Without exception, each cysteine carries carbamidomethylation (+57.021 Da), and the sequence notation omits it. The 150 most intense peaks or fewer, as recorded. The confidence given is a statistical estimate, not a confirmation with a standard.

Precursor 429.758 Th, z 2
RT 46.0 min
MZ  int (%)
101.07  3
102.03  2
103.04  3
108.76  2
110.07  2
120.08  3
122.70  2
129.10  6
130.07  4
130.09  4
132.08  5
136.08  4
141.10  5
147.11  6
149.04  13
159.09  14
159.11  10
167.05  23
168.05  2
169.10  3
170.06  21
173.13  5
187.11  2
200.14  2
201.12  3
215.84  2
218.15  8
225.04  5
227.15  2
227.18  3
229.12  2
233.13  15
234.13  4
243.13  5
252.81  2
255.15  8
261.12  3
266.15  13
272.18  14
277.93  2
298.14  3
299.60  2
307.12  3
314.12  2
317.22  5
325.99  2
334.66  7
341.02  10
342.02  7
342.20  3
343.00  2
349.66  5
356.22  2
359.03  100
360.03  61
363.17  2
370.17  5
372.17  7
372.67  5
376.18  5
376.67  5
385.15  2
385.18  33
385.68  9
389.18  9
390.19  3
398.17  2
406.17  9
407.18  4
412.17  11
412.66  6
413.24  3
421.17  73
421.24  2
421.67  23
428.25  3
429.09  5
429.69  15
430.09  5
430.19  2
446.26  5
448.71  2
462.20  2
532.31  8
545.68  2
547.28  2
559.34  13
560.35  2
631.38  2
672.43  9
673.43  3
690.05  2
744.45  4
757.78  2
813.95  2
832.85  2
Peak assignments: 159.09 is imm(W); 272.18 is a2+; 559.34 is y5+; 672.43 is y6+; 218.15 is y2+; 147.11 is y1+; 129.10 is y1-H2O+; 317.22 is y3+; 446.26 is y4+; 130.09 is y1-NH3+; 428.25 is y4-H2O+; 673.43 is y6+ isotope; 201.12 is y2-NH3+; 421.24 is precursor-NH3++; 560.35 is y5+ isotope; 200.14 is y2-H2O+
Match: WILEVAK (0.90)
PTMs: none; Formula: C42H67N9O10; Bond coverage: 6 of 6; Organism: Mycobacterium tuberculosis

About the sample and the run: Species in the dataset: Homo sapiens and Mycobacterium tuberculosis H37Rv. EBC lyophilised; 35 µg protein in 5% SDS, TCEP/chloroacetamide, S-Trap trypsin digestion; nanoLC C18 50 cm, 60 min gradient, Q Exactive HF-X DDA top12 HCD; Mascot search against human and M. tuberculosis H37Rv. Conditions of this sample: material: exhaled breath condensate; extract: total protein, trypsin digest. Protein cleavage by trypsin. Data acquired on Q Exactive HF-X.